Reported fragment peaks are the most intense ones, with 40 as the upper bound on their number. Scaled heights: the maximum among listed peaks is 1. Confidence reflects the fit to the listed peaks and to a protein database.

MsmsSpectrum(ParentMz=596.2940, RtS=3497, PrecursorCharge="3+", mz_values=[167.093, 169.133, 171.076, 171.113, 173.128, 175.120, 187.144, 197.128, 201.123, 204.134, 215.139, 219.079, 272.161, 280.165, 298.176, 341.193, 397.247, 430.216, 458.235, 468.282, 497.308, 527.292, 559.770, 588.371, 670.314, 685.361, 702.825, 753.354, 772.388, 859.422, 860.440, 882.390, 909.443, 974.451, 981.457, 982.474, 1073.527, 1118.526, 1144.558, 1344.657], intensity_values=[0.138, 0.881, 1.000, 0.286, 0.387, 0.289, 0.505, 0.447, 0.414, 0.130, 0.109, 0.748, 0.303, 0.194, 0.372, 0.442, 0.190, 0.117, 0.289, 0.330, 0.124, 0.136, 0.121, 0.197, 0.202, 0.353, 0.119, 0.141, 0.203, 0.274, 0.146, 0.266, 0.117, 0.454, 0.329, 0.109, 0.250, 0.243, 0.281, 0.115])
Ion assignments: 204.134 = y1 +K(cam), 341.193 = y2 +H, 527.292 = y4 +SV, 685.361 = y6 +GT, 772.388 = y7 +S, 859.422 = y8 +S, 430.216 = y8 2+, 974.451 = y9 +D, 1073.527 = y10 +V, 1144.558 = y11 +A, 219.079 = a2, 272.161 = internal-TVA, 280.165 = internal-PVT-H2O, 298.176 = internal-PVT, 397.247 = internal-PVTV, 468.282 = internal-PVTVA
Candidate: DMPVTVAVDSSGTSVHK(cam) - toss-up; or DMPVTVAVDSSGTSVH(cam)K - long shot
The fragments leave the site open.
Neutral mass: 1785.860 Da

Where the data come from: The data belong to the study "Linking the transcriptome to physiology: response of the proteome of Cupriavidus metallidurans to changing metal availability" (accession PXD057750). The sample was sourced from Cupriavidus metallidurans CH34. Experimental condition: medium: Tris-buffered mineral salt medium with sodium gluconate. enzyme=trypsin. Fragmentation was carried out by HCD, with Orbitrap Exploris 480 as the instrument.